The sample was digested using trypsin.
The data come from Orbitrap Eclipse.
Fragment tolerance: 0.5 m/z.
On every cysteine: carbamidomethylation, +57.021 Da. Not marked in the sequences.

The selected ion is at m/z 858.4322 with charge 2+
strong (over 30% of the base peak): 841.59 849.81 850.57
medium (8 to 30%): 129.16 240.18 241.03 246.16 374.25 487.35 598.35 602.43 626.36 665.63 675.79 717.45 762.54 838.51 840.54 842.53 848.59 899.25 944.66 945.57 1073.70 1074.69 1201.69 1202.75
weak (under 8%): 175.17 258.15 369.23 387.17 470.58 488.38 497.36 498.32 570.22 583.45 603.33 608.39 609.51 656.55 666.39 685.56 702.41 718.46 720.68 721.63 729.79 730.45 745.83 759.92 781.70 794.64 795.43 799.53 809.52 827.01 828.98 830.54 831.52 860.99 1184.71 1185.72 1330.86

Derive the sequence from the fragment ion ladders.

A neutral mass of 1714.850 Da follows from the precursor at m/z 858.4322 with charge 2+.

The y-ion series, read from the C-terminus, with a start of 19.018 (water plus a proton):
y1 175.17: +156.15 = R
y2 246.16: +70.99 = A
y3 374.25: +128.09 = K/Q
y4 487.35: +113.10 = L/I
y5 602.43: +115.08 = D
y6 717.45: +115.02 = D
y7 830.54: +113.09 = L/I
y8 944.66: +114.12 = N
y9 1073.70: +129.04 = E
y10 1201.69: +127.99 = K/Q
Gap from the last y ion to MH+: 514.17 = an unresolved gap

b ladder, starting at 1.007 for a proton, read from the N-terminus:
b2 258.15: +257.14 = a gap, perhaps A + W, or C(+57.02) + P, or E + K/Q, or R + T
b3 387.17: +129.02 = E

Joining the ladders at b 387.17 and y 1201.69: 128.00 = K/Q

Combined: <257.14>E(K/Q)(K/Q)ENLDDL(K/Q)AR. These steps give only the mass of each gap. L stands for leucine or isoleucine, which have the same mass.

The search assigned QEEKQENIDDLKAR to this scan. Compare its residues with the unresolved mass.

The gap of 257.14 is QE, calculated 257.101.
The whole peptide comes to 1714.849 Da, against 1714.850 measured.

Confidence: 99%
Assignments: y1 = 175.17; y2 = 246.16; y3 = 374.25; y4 = 487.35; y5 = 602.43; y6 = 717.45; y7 = 830.54; y8 = 944.66; y9 = 1073.70; y10 = 1201.69; y11(2+) = 665.63; y13(2+) = 794.64; b2 = 258.15; b3 = 387.17; y10-NH3 = 1184.71; b2-H2O = 240.18; b3-H2O = 369.23; b4-H2O = 497.36; b4-NH3 = 498.32; b5-NH3 = 626.36; precursor-H2O(2+) = 849.81; y4 M+1 = 488.38; y5 M+1 = 603.33; y6 M+1 = 718.46; y9 M+1 = 1074.69; y10-NH3 M+1 = 1185.72; y10 M+1 = 1202.75